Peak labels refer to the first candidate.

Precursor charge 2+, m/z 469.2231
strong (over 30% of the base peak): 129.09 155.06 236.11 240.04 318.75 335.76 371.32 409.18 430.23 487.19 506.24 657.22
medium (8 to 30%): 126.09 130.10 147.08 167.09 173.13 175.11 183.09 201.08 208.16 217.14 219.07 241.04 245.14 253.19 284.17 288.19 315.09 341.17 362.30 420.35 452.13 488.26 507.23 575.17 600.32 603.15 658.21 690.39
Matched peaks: 147.08 y1 +K; 430.23 y4 +PGE; 487.19 y5 +G; 600.32 y6 +L; 657.22 y7 +G; 129.09 y1-H2O; 315.09 y3-H2O; 183.09 b2-H3PO4; 240.04 b3-H3PO4; 420.35 precursor-H3PO4^2+; 488.26 y5 isotope; 658.21 y7 isotope
Assignment: S(ph)LGLGPGEK (very strong, 99%)
PTMs: phosphorylation on S1 | Elemental formula: C37H65N10O16P | Monoisotopic mass: 936.4318 Da | Share of listed intensity explained: 35% | Cleavages seen: 5 of 8 | Protein match: S1 RNA-binding domain-containing protein 1 (Srbd1, Q497V5) | Taxon: Mus musculus | Measured neutral mass: 936.432 Da | Order taken from the database: S1-L2, P6-E8

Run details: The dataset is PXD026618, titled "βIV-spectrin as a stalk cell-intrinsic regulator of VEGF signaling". The sample derives from Mus musculus. Experimental condition: material: endothelial cells; extract: phosphopeptide enrichment, TiO2. MS/MS acquired on Orbitrap Fusion Lumos. The fragment scans are low resolution (about ±0.5 m/z).